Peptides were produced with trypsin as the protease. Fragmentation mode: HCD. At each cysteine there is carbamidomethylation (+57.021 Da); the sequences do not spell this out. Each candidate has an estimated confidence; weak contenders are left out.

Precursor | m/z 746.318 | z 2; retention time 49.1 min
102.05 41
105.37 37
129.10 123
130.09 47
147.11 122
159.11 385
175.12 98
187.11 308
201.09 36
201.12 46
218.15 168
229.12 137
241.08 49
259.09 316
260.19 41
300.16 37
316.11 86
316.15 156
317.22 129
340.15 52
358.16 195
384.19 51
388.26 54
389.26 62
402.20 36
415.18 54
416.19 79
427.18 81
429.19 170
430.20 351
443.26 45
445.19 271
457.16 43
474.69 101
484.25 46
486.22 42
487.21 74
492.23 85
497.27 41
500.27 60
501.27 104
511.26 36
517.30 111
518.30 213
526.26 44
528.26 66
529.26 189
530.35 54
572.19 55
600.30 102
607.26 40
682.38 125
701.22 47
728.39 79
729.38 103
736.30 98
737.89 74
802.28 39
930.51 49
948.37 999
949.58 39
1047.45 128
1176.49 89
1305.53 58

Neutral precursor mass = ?
From (m/z − 1.00728) × 2 we get 1490.621 Da.

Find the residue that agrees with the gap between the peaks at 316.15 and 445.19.
The spacing of 129.04 matches glutamate (E), whose residue mass is 129.04.

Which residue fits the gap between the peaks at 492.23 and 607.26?
They sit 115.03 apart, and that matches aspartate (D) (residue mass 115.03).

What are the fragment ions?
147.11 [y1 +K]; 492.23 [y4 +DET]; 607.26 [y5 +D]; 736.30 [y6 +E]; 948.37 [y8 +PD]; 474.69 [y8^2]; 1047.45 [y9 +V]; 1176.49 [y10 +E]; 1305.53 [y11 +E]; 187.11 [b2 +SV]; 316.15 [b3 +E]; 445.19 [b4 +E]; 129.10 [y1-H2O]; 130.09 [y1-NH3]; 427.18 [b4-H2O]; 526.26 [b5-H2O]; 159.11 [a2]; 201.12 [VE-CO internal]; 229.12 [VE internal]; 241.08 [EE-H2O internal]; 259.09 [EE internal]; 340.15 [VEE-H2O internal]; 358.16 [VEE internal]; 457.16 [PDED internal]; 572.19 [PDEDD internal]; 701.22 [PDEDDE internal]; 102.05 [E immonium]

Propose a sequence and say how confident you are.
SVEEVPDEDDETK
Certainty: high

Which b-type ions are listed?
b2, b3 and b4.

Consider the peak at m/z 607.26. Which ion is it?
Ion: y5. m/z: 607.26. Corresponds to the last 5 residues (DDETK), charge 1+.